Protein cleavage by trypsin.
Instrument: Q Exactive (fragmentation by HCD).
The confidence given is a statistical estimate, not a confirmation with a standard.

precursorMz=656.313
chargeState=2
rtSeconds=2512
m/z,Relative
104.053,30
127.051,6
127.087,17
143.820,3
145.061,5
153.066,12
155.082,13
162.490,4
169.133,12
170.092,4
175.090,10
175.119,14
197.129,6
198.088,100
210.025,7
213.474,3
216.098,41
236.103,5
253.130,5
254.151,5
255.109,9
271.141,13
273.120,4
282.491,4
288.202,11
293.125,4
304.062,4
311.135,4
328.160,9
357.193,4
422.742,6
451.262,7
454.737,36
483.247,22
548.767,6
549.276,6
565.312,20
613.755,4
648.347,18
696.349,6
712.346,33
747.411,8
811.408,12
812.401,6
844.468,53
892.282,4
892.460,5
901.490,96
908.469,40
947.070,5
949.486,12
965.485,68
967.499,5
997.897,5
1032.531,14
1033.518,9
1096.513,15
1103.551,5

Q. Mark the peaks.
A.
198.088  b3-18
901.490  y8-64
965.485  y8
844.468  y7-64
216.098  b3
908.469  y7
454.737  y7^2+
712.346  y5
104.053  M immonium
483.247  y8^2+
565.312  y4
648.347  y5-64
127.087  int(GP-28)
1096.513  y9
1032.531  y9-64
175.119  y1
155.082  int(GP)
169.133  int(PV-28)
811.408  y6
288.202  y2
747.411  y6-64
451.262  y3
127.051  b2-18
548.767  y9^2+
197.129  int(PV)
254.151  int(GPV)
145.061  b2

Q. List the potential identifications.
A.
1) GSAMGPVM(ox)NYLR (99%)